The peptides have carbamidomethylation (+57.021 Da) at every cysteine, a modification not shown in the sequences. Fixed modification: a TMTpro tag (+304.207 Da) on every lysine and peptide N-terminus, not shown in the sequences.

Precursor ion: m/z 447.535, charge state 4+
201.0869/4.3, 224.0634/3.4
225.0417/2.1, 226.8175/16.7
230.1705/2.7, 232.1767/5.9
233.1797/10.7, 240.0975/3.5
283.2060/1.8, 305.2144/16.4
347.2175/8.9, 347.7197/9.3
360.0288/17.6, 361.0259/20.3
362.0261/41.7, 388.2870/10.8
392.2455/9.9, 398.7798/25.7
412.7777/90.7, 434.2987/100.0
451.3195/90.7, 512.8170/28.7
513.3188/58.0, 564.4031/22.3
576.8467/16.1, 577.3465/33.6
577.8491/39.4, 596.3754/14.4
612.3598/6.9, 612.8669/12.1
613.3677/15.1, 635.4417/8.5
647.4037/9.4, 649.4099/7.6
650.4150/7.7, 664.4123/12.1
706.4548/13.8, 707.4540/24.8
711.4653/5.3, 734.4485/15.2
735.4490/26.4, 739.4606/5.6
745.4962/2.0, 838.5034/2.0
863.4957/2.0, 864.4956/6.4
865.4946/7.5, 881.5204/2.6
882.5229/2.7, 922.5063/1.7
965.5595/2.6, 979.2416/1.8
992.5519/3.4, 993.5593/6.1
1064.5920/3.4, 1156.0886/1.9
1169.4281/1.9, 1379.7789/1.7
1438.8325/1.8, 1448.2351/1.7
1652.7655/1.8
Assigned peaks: 451.32 is y1, 564.40 is y2, 635.44 is y3, 392.25 is b1, 412.78 is b2(2+), 512.82 is b4(2+), 576.85 is b5(2+), 612.36 is b6(2+), 596.38 is precursor(3+), 201.09 is int AE, 305.21 is tag ion
Suggested sequence: SKAEQALK
Match confidence: 99%
Elemental formula: C61[13C]21H142N14[15N]6O22 | Explained intensity: 33% | Bond coverage: 6 of 7 | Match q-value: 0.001 | Measured neutral mass: 1786.111 Da

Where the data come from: The proteins were cleaved with trypsin. The mass spectrometer used for acquisition was Orbitrap Fusion Lumos.